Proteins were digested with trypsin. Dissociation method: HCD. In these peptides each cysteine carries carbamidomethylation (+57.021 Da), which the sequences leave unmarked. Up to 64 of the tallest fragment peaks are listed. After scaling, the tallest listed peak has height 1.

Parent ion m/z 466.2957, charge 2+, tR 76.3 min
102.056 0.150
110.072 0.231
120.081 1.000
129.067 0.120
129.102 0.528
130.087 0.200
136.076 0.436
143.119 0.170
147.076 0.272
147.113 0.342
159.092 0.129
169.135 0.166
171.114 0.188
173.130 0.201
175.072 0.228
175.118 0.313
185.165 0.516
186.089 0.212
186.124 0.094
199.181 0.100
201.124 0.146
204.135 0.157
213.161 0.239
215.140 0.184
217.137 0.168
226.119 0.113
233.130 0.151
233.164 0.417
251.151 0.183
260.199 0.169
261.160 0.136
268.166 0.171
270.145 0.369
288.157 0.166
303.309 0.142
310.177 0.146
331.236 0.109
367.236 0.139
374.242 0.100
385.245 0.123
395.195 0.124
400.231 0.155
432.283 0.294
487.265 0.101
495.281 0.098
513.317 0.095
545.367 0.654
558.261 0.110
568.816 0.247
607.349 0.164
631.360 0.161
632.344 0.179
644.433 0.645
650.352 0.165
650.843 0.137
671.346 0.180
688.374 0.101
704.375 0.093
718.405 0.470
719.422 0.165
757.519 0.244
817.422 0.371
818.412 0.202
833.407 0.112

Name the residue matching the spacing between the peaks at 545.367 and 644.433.
The observed gap, 99.066, agrees with the residue mass of valine (V), 99.068.

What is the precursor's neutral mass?
930.577 Da, calculated as (m/z − 1.00728) × 2.

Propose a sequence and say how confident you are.
SSLVITALK
Probability: 0.99
Other contenders: none

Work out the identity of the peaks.
y5 545.367
y6 644.433
y1-H2O 129.102
b3-H2O 270.145
y1 147.113
y4 432.283
a2 147.076
y7 757.519
b2 175.072
y1-NH3 130.087
y2 260.199
b3 288.157
int VITA 385.245
y3 331.236

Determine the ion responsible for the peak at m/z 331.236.
Ion y3 is the peak at m/z 331.236: the last 3 residues (ALK), charge 1+.

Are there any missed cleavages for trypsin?
None.

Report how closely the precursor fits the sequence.
Expected m/z 466.2948; deviation +2.0 ppm.

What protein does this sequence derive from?
Large ribosomal subunit protein uL11 (RPL12, Q5AJF7, Candida albicans), residues 78 to 86.